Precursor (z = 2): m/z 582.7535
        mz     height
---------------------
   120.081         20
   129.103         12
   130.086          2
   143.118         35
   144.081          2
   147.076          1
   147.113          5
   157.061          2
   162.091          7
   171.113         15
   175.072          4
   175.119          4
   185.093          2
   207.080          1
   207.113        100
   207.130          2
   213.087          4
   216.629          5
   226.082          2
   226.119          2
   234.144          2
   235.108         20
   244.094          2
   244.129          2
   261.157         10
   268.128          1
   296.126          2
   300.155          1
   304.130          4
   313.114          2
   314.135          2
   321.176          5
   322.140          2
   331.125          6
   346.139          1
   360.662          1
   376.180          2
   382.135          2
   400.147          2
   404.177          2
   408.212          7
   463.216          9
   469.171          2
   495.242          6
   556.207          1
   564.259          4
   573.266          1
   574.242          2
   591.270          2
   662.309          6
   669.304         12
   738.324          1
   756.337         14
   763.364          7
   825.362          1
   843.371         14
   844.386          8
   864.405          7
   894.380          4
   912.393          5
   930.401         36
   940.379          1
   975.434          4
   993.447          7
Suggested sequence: SFSSSSSSSSSK, probability 0.99
Mods: none | Elemental formula: C45H73N13O23 | Theoretical neutral mass: 1163.4942 Da | Precursor error: -1.5 ppm | Intensity explained: 62% | Bond coverage: 9 of 11 | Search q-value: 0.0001 | Taxon: Mus musculus | Stretches of unproven order: S1-F2
What each peak is:
immonium F 120.081
y(1)-H2O+ 129.103
y(1)-NH3+ 130.086
internal SS-CO 147.076
y(1)+ 147.113
internal SS-H2O 157.061
internal SS 175.072
a(2)+ 207.113
y(2)+ 234.144
b(2)+ 235.108
b(3)-H2O+ 304.130
y(3)+ 321.176
b(3)+ 322.140
y(4)+ 408.212
y(5)+ 495.242
y(6)-H2O+ 564.259
precursor-NH3++ 574.242
y(7)+ 669.304
y(8)-H2O+ 738.324
y(8)+ 756.337
y(9)-H2O+ 825.362
y(9)+ 843.371
y(10)-H2O+ 912.393
y(10)+ 930.401
Likely co-fragmented peptide: AVETTAQSDNK, charge 2, m/z 582.28; its peaks: b(2)+ 171.113, y(2)+ 261.157, b(3)+ 300.155, y(3)+ 376.180, y(4)+ 463.216, y(5)+ 591.270, y(6)+ 662.309, y(7)+ 763.364, y(8)+ 864.405, y(9)+ 993.447

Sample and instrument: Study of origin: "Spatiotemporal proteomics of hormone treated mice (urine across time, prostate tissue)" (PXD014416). Sample species: Mus musculus. Experimental condition: material: prostate; treatment: untreated; time: 8 weeks. Cleaved with trypsin. Instrument: Q Exactive, HCD.